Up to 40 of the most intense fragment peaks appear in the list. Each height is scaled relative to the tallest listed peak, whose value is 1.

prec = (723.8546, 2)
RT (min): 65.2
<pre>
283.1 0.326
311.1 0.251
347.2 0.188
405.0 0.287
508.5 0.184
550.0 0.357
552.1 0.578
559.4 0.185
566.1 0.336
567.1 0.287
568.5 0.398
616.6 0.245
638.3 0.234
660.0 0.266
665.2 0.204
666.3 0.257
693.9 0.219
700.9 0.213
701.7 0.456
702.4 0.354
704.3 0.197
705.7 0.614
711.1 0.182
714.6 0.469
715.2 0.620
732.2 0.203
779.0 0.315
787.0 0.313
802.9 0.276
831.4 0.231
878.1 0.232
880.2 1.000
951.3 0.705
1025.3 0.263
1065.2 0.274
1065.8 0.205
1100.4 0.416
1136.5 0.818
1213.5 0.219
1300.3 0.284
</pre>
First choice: YFANATNIFTER (confidence 99%)
Molecular formula: C66H95N17O20 | Precursor error: +0.5 ppm | Precursor neutral mass: 1445.695 Da | Stretches of unproven order: Y1-F2, T10-R12
Peak assignments: a2 at 283.1; b2 at 311.1; y3 at 405.0; b5-NH3 at 550.0; y4 at 552.1; y10 2+ at 568.5; y5 at 665.2; precursor-H2O 2+ at 715.2; y6 at 779.0; y7 at 880.2; y8 at 951.3; b9-NH3 at 1025.3; y9 at 1065.2; y10 at 1136.5

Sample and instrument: The protease here was trypsin. Instrument = Orbitrap Fusion Lumos; fragmentation = CID. Fragment tolerance: 0.5 m/z.